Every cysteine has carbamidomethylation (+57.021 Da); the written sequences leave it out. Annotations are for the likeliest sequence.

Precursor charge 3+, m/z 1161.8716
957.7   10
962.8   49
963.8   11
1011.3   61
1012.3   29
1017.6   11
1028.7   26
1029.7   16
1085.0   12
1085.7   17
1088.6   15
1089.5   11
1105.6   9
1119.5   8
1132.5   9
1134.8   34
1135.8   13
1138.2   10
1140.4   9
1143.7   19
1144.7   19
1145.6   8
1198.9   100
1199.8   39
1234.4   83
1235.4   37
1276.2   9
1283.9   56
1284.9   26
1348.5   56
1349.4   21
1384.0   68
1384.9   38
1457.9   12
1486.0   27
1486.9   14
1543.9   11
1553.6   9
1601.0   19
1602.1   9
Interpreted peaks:
- y13, 1348.5
- y18++, 957.7
- y20++ +AA, 1028.7
- y21++ +L, 1085.0
- y22++ +V, 1134.8
- y24++ +GA, 1198.9
- y25++ +A, 1234.4
- y26++ +V, 1283.9
- y28++ +AE, 1384.0
- y30++ +GF, 1486.0
- y32++ +DD, 1601.0
- b11, 1088.6
- b11 isotope, 1089.5
- y13 isotope, 1349.4
Assignment: AVIDDGFAEVAGAVLAAYESGELAAAM[Oxidation]AQGHDGYK 90%
PTMs: oxidation on M27
Molecular formula: C152H231N39O53S
Calculated monoisotopic mass: 3482.6300 Da
Precursor mass error: -10.6 ppm
Explained intensity: 52%
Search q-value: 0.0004
Protein match: glutamate--tRNA ligase (CHLRE_07g313700v5, A0A2K3DII9)

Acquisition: The sample originates from Chlamydomonas reinhardtii. The sample: run type: fraction series; strain: UTEX 2337 (cell wall-less); material: whole cells; extract: nuclear extract (CelLytic PN kit); method: size exclusion fractionation (BioSep-SEC-s4000), Orbitrap Fusion; fraction: 34. Peptides were produced with trypsin as the protease. Fragments were measured at unit resolution, so match them within 0.5 m/z.